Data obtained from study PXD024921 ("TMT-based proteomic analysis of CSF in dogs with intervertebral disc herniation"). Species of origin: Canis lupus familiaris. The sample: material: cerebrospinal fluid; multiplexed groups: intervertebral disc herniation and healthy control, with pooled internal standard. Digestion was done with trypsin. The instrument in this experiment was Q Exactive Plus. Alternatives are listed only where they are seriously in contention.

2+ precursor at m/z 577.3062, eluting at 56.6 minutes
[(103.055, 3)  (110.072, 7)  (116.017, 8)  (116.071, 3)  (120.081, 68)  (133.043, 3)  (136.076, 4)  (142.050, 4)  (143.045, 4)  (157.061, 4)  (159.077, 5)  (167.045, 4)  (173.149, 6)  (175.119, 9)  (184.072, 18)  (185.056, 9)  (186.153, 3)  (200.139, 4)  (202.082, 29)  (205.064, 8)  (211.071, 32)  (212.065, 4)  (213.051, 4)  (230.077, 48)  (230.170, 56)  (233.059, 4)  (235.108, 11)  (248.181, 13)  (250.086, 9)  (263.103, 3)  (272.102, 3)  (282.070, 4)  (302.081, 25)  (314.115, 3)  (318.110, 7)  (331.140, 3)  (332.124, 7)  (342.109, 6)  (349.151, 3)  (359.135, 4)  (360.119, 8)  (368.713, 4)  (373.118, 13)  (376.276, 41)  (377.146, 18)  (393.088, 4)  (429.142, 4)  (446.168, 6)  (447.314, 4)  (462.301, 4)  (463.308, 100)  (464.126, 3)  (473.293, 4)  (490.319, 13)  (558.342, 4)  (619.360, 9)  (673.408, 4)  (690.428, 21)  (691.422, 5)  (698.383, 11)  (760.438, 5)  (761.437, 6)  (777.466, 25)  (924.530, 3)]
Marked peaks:
376.276 → y1+
463.308 → y2+
690.428 → y4+
777.466 → y5+
924.530 → y6+
230.077 → b2+
377.146 → b3+
673.408 → y4-NH3+
760.438 → y5-NH3+
212.065 → b2-H2O+
213.051 → b2-NH3+
359.135 → b3-H2O+
360.119 → b3-NH3+
446.168 → b4-H2O+
202.082 → a2+
349.151 → a3+
235.108 → int(FS)
263.103 → int(DF)
120.081 → immonium F
230.170 → tag ion
Putative peptide: NDFSNISK[+229.1629]
Assignment confidence: 98%
Next best: nothing close
Modifications: a TMT 6/10/11-plex tag on K8
Monoisotopic mass: 1152.5978 Da
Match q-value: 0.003
Order taken from the database: N1-D2, N5-I6